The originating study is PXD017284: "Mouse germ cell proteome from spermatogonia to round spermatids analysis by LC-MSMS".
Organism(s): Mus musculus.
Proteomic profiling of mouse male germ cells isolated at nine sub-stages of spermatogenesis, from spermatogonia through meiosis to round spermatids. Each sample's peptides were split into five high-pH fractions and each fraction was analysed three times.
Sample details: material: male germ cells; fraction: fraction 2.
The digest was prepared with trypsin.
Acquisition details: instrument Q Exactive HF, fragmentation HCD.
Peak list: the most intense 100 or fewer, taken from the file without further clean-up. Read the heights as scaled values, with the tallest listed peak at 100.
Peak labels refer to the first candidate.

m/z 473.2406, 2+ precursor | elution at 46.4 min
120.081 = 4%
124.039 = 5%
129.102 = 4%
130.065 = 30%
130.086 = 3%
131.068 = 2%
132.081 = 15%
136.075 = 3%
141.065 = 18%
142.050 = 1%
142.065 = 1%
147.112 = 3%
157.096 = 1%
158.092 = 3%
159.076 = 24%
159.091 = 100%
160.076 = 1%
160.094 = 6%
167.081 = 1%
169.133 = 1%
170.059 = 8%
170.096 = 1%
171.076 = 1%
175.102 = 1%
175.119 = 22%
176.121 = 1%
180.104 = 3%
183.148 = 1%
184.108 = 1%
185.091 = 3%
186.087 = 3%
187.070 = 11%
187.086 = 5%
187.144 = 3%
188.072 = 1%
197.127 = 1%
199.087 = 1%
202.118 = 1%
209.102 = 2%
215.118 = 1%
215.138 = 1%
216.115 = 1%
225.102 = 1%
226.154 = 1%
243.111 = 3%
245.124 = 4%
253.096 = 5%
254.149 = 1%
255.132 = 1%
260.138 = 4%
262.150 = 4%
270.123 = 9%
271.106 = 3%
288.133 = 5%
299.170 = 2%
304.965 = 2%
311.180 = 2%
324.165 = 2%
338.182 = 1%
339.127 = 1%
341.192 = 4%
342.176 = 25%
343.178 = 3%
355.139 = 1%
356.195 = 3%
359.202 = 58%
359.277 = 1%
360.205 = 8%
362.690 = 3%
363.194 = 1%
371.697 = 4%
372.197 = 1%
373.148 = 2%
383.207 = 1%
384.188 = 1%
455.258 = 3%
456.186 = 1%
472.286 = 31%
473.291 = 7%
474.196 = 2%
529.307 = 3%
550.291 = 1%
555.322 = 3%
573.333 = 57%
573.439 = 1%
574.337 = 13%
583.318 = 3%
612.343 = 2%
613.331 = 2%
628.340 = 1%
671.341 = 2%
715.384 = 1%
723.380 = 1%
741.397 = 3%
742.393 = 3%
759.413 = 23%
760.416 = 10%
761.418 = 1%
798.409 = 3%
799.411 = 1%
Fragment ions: 175.119 (y(1) +R) | 262.150 (y(2) +S) | 359.202 (y(3) +P) | 573.333 (y(5) +TL) | 759.413 (y(6) +W) | 187.070 (b(2) +GE) | 373.148 (b(3) +W) | 158.092 (y(1)-17) | 245.124 (y(2)-17) | 341.192 (y(3)-18) | 342.176 (y(3)-17) | 455.258 (y(4)-17) | 555.322 (y(5)-18) | 741.397 (y(6)-18) | 371.697 (y(6)-17(2+)) | 355.139 (b(3)-18) | 456.186 (b(4)-18) | 159.076 (a(2)) | 157.096 (int. PS-28) | 167.081 (int. PS-18) | 185.091 (int. PS) | 187.144 (int. TL-28) | 197.127 (int. TL-18) | 215.138 (int. TL) | 260.138 (int. WT-28) | 270.123 (int. WT-18) | 288.133 (int. WT) | 159.091 (W immonium) | 160.094 (W immonium iso1) | 176.121 (y(1) iso1) | 188.072 (b(2) iso1) | 343.178 (y(3)-17 iso1) | 360.205 (y(3) iso1) | 372.197 (y(6)-17(2+) iso1) | 574.337 (y(5) iso1) | 760.416 (y(6) iso1) | 761.418 (y(6) iso2)
Assignment: GEWTLPSR (prob. 0.99)
Monoisotopic mass: 944.4716 Da
Precursor mass error: -5.2 ppm
Taxon: Mus musculus